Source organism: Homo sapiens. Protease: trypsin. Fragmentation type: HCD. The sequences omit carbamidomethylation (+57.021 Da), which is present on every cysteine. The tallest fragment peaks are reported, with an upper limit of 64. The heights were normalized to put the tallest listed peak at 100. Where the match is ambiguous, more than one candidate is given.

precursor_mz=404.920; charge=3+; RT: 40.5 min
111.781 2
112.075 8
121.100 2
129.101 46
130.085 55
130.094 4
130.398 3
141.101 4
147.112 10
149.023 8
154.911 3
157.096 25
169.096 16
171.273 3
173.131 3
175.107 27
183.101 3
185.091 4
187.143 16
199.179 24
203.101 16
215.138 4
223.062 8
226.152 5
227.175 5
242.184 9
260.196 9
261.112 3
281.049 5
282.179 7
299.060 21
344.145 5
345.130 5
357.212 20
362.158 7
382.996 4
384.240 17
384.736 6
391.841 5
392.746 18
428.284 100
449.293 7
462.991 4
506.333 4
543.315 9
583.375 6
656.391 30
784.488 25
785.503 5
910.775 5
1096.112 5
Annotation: 147.112 y1+ +K | 260.196 y2+ +L | 428.284 y4+ +PA | 543.315 y5+ +D | 656.391 y6+ +I | 784.488 y7+ +K | 392.746 y7++ | 449.293 y8++ +I | 203.101 b2+ +TT | 129.101 y1-H2O+ | 130.085 y1-NH3+ | 242.184 y2-H2O+ | 185.091 b2-H2O+ | 175.107 a2+ | 141.101 int(PA-CO) | 169.096 int(PA) | 187.143 int(TL-CO) | 199.179 int(LI-CO) | 215.138 int(TL) | 227.175 int(LI) | 282.179 int(PAL) | 357.212 int(KID)
Proposed sequence: TTLIKIDPALK
Confidence: 99%
Competing matches: none close
Modified residues: none
Calculated mass: 1211.7489 Da
Backbone bonds with an ion: 8 of 10
Protein match: Hepatocyte growth factor (HGF, P14210)
Organism: Homo sapiens